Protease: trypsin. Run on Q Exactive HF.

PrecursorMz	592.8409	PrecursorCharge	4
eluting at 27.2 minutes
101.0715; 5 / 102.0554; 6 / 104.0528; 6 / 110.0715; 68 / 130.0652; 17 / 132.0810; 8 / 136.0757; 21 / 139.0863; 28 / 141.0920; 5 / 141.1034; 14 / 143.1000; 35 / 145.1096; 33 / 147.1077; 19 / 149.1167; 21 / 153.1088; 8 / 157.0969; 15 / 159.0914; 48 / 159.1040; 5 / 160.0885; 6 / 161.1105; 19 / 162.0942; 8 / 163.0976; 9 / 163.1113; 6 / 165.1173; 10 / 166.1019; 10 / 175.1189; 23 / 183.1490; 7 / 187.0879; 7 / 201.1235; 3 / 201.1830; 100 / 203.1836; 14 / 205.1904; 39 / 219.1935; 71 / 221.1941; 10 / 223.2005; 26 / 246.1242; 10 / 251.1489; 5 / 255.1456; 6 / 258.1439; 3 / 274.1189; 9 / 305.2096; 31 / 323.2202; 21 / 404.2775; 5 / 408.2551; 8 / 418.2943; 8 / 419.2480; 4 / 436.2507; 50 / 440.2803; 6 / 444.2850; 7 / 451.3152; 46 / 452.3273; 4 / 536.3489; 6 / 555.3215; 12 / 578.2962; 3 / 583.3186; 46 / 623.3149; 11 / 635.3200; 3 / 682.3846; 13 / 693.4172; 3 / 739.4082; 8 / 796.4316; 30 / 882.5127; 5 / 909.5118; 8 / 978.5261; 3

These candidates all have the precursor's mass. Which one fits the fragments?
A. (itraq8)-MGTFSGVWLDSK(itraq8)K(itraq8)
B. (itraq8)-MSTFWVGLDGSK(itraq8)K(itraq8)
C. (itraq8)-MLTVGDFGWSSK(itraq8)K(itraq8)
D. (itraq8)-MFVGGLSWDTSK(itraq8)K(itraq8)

Answer: D, (itraq8)-MFVGGLSWDTSK(itraq8)K(itraq8).

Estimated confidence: 99%
Fragment annotation: 436.2507 = b1; 159.0914 = W immonium; 451.3152 = y1; 583.3186 = b2; 305.2096 = tag ion; 796.4316 = b5; 682.3846 = b3; 555.3215 = a2; 739.4082 = b4; 909.5118 = b6; 408.2551 = a1; 536.3489 = y4^2; 104.0528 = M immonium; 258.1439 = internal GLS; 978.5261 = b7-H2O